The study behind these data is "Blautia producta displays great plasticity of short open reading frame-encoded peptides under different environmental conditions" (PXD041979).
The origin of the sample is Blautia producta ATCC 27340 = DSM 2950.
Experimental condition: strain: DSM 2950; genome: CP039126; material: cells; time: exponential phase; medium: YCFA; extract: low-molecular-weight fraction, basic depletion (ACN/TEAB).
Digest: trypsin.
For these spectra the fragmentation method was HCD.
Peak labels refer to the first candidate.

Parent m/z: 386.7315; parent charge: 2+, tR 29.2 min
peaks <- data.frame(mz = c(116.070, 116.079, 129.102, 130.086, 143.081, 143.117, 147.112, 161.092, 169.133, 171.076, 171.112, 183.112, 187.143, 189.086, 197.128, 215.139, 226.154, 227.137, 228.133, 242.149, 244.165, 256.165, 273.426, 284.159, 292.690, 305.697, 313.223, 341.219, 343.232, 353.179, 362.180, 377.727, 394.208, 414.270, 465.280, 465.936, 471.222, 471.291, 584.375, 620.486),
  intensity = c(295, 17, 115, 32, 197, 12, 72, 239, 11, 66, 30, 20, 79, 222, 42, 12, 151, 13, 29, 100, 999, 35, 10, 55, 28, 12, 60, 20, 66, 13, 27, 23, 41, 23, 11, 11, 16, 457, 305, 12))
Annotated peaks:
* 147.112 = y1 +K
* 244.165 = y2 +P
* 343.232 = y3 +V
* 414.270 = y4 +A
* 471.291 = y5 +G
* 584.375 = y6 +I
* 292.690 = y6(2+)
* 189.086 = b2 +ST
* 129.102 = y1-H2O
* 130.086 = y1-NH3
* 226.154 = y2-H2O
* 227.137 = y2-NH3
* 171.076 = b2-H2O
* 284.159 = b3-H2O
* 161.092 = a2
* 377.727 = p-H2O(2+)
* 143.117 = internal IG-CO
* 169.133 = internal VP-CO
* 171.112 = internal IG
* 187.143 = internal TI-CO
* 197.128 = internal VP
* 215.139 = internal TI
* 228.133 = internal GAV
* 242.149 = internal IGA
* 341.219 = internal IGAV
First choice: STIGAVPK (near certain)
Modifications: none; Molecular formula: C34H61N9O11; Calculated monoisotopic mass: 771.4491 Da; Precursor error: -0.8 ppm; Matched intensity: 81%; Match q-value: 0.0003; Source protein: Large ribosomal subunit protein uL30 (rpmD, A0ABX6JFH4); Position in protein: 12-19; Taxon: Blautia producta; Order taken from the database: S1-T2